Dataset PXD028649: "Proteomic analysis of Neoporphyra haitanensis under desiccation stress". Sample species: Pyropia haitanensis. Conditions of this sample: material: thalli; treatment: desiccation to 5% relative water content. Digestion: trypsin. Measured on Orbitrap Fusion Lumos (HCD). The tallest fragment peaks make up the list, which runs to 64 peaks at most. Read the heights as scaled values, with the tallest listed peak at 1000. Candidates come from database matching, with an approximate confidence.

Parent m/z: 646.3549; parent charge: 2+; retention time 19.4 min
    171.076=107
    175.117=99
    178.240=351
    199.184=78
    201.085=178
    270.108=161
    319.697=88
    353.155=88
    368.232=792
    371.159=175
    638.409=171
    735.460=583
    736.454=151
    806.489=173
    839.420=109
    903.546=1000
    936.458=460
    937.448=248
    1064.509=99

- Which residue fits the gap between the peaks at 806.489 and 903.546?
  The separation is 97.057, consistent with proline (P) at residue mass 97.053.

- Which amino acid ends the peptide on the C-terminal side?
  Arginine (R)

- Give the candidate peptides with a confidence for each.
  AESTPAPPVVPAR
Probability correct: 0.99
Not ruled out: none found

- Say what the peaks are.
  y1 175.117, b2 201.085, b3-18 270.108, y6^2+ 319.697, y7^2+ 368.232, b4-18 371.159, y6 638.409, y7 735.460, y8 806.489, y9 903.546

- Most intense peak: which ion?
  m/z 903.546 represents y9, namely the last 9 residues (PAPPVVPAR), charge 1+.

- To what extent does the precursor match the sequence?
  The calculated value is m/z 646.3539, and the resulting error is +1.6 ppm.